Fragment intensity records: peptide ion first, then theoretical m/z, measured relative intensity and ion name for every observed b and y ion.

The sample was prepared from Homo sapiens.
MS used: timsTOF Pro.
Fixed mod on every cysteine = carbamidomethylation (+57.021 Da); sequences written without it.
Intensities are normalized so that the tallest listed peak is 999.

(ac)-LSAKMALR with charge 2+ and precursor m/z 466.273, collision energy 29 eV
243.134 = 609 <b(2)>
288.203 = 619 <y(2)>
314.171 = 709 <b(3)>
442.266 = 999 <b(4)>
490.281 = 330 <y(4)>
618.376 = 250 <y(5)>
644.344 = 490 <b(6)>
757.428 = 430 <b(7)>
776.445 = 220 <y(7)>

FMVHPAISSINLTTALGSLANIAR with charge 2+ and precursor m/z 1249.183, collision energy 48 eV
515.244 = 999 <b(4)>
544.320 = 920 <y(5)>
657.404 = 302 <y(6)>
796.417 = 131 <b(7)>
914.542 = 329 <y(9)>
1086.627 = 131 <y(11)>
1197.609 = 131 <b(11)>

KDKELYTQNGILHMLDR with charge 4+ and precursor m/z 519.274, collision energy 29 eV
244.129 = 407 <b(2)>
403.230 = 418 <y(3)>
501.267 = 116 <b(4)>
534.270 = 767 <y(4)>
534.785 = 534 <y(9)++>
589.296 = 534 <b(10)++>
614.351 = 999 <b(5)>
671.329 = 743 <y(5)>
784.413 = 604 <y(6)>
954.519 = 593 <y(8)>
1068.562 = 279 <y(9)>